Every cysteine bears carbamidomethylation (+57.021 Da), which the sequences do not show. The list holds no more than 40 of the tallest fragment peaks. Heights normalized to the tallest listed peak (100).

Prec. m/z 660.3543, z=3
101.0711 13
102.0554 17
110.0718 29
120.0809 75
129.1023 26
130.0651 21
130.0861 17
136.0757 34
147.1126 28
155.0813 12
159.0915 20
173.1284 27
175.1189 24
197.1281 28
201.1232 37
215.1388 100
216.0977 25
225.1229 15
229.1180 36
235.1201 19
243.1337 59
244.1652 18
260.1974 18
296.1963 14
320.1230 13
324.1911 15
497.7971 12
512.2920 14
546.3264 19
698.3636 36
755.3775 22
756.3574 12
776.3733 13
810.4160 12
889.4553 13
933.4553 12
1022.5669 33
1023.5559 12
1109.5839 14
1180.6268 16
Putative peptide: ELVELSQASPHDISNVLK
Confidence: strong, 90%
Modifications: none | Monoisotopic mass: 1978.0371 Da | Matched intensity: 61% | Cleavages seen: 7 of 17 | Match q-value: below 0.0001 | Protein match: Rho GTPase-activating protein 45 (ARHGAP45, Q92619) | Stretches of unproven order: E1-L2, V3-L5, S6-Q7, P10-V16
Peak annotations:
| m/z | ion |
|---|---|
| 147.11 | y_1 |
| 260.20 | y_2 |
| 1022.57 | y_9 |
| 1109.58 | y_10 |
| 1180.63 | y_11 |
| 698.36 | y_13++ |
| 243.13 | b_2 |
| 129.10 | y_1-H2O |
| 130.09 | y_1-NH3 |
| 810.42 | y_15-H2O++ |
| 225.12 | b_2-H2O |
| 324.19 | b_3-H2O |
| 102.06 | a_1 |
| 215.14 | a_2 |
| 173.13 | internal LS-CO |
| 201.12 | internal LS |
| 216.10 | internal SQ |
| 229.12 | internal VE |
| 235.12 | internal PH |
| 101.07 | imm Q |
| 110.07 | imm H |

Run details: The analysed material came from Homo sapiens. Frozen tumor tissue digested with trypsin; label-free nanoLC-MS/MS on Ultimate 3000 RSLC with EASY-Spray C18 50 cm column coupled to Q Exactive Plus, data-dependent top-15 HCD acquisition. Recorded for this sample: material: tumor tissue; clinical group: papillary craniopharyngioma. Proteolysis: trypsin. Instrument: Q Exactive Plus, HCD.